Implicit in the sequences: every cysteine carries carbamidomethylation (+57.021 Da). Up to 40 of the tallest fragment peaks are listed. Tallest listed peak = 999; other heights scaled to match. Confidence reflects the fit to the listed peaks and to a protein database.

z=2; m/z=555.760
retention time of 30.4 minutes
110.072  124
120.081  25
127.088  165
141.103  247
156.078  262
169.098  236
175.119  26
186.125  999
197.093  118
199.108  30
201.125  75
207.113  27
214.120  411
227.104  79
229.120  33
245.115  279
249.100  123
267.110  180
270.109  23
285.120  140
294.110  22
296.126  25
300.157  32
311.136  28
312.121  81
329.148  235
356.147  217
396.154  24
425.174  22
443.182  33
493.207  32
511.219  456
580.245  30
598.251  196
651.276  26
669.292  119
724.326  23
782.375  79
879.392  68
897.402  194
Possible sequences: {"NVDLASPEEH": "99%"}
Mods: none; Elemental formula: C46H71N13O19; Calculated mass: 1109.4989 Da; Intensity explained: 78%; Bonds covered: 7 of 9; From protein: Protein PALS1 (PALS1, Q8N3R9); Position in protein: 20-29; Protein's organism: Homo sapiens; Neutral mass: 1109.505 Da
Peak labels: imm H 110.07; y1 156.08; a2 186.13; b2-17 197.09; internal-PE-28 199.11; internal-DL-28 201.13; b2 214.12; internal-PE 227.10; internal-DL 229.12; y2-18 267.11; y2 285.12; internal-DLA 300.16; b3-18 311.14; b3-17 312.12; b3 329.15; internal-PEE 356.15; y3-18 396.15; internal-SPEE 443.18; y4-18 493.21; y4 511.22; y5-18 580.25; y5 598.25; y6-18 651.28; y6 669.29; y7 782.38; y8-18 879.39; y8 897.40

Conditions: The sample was prepared from Homo sapiens. Fragmentation = HCD.